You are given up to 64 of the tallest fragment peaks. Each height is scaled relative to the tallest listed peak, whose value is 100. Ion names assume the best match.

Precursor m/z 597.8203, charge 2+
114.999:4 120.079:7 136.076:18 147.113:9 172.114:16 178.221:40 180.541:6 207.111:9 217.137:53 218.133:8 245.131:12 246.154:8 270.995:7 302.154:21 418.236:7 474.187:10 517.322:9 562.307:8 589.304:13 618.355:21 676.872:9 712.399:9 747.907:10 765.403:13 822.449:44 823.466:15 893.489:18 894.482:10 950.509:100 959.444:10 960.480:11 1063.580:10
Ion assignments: 120.079 immonium F; 217.137 a2; 245.131 b2; 302.154 b3; 418.236 y4; 589.304 parent-NH3++; 618.355 y6; 822.449 y8; 893.489 y9; 950.509 y10; 1063.580 y11
Call: MLGAGFTVSVGR
Confidence: very high, 99%
Chemical formula: C52H87N15O15S; Calculated mass: 1193.6227 Da; Matched intensity: 56%; Cleavages seen: 6 of 11; Protein: Uncharacterized protein (I4F81_003587, A0ACC3BSJ9); Precursor neutral mass: 1193.626 Da

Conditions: The sample was sourced from Pyropia haitanensis. Recorded for this sample: material: thalli; treatment: hydrated (control). Digestion was done with trypsin. Acquisition: HCD on Orbitrap Fusion Lumos.